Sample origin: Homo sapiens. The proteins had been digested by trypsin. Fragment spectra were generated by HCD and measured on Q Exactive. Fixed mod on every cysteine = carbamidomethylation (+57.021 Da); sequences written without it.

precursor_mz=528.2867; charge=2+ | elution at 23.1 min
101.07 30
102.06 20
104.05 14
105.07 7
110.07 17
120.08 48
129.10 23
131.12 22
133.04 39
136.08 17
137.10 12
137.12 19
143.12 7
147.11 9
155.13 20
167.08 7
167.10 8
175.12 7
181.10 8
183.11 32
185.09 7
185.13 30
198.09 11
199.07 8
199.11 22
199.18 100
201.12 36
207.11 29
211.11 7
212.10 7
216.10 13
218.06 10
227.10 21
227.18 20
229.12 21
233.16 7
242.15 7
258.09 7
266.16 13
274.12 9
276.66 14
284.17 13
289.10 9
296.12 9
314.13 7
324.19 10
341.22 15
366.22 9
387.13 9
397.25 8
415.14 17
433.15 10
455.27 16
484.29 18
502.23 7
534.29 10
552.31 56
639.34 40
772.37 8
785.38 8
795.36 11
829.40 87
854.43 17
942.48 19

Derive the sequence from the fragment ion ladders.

The neutral mass is 1054.559 Da for the 2+ precursor at m/z 528.2867.

y ladder, read from the C-terminal end, beginning with water plus a proton (19.018):
y1 155.13: +136.11 = K(+8.01)
y2 284.17: +129.04 = E
y3 397.25: +113.08 = L/I
y4 484.29: +87.04 = S
y6 772.37: +288.08 = a gap consistent with C(+57.02) + Q
y7 829.40: +57.03 = G
y8 942.48: +113.08 = L/I
The last y ion falls 113.09 short of MH+, which corresponds to L/I

Putting the steps together: LLG(288.08 Da)SLEK(+8). This is not a full sequence. L = Leu or Ile.

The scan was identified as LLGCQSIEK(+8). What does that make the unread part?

- C(cam)Q: calculated 288.089, observed 288.08
The peptide's calculated mass is 1054.557 Da.

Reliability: 99%
Fragment assignments:
y1: 155.13
y2: 284.17
y3: 397.25
y4: 484.29
y6: 772.37
y7: 829.40
y8: 942.48
b2: 227.18
y1-H2O: 137.12
y2-H2O: 266.16
a2: 199.18
int GCQS: 433.15
imm Q: 101.07
imm E: 102.06
imm C(cam): 133.04